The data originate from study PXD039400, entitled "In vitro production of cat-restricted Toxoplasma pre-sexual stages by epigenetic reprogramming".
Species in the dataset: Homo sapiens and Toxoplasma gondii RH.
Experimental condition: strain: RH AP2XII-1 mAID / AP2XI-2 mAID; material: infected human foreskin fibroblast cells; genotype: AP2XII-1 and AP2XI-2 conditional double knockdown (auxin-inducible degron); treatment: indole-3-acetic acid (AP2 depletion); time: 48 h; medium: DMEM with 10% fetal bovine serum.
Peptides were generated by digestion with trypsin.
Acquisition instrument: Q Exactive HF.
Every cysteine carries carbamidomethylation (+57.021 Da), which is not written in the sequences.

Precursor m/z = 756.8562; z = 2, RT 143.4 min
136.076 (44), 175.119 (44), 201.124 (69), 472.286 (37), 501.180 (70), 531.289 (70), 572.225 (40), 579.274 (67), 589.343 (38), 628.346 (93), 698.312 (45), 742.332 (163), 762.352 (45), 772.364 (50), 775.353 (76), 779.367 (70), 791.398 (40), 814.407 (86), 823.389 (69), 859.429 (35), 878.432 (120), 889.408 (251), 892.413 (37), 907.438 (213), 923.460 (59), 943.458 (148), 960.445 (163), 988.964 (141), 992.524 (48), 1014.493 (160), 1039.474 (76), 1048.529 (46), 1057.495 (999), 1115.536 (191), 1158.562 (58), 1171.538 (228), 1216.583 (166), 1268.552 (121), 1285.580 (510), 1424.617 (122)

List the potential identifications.
VQNNPAFYSWMR
Conf.: 99%
Close rivals: nothing close

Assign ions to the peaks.
  136.076 immonium Y
  175.119 y1
  579.274 y4
  698.312 y11-H2O^2+
  742.332 y5
  889.408 y6
  960.445 y7
  1039.474 y8-H2O
  1057.495 y8
  1171.538 y9
  1268.552 y10-NH3
  1285.580 y10

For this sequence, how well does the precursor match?
The theoretical value, m/z 756.8563, yields a relative error of -0.1 ppm.

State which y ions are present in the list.
y1, y4, y5, y6, y7, y8, y9 and y10.

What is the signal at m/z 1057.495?
That peak, m/z 1057.495, is y8: the last 8 residues (PAFYSWMR), charge 1+.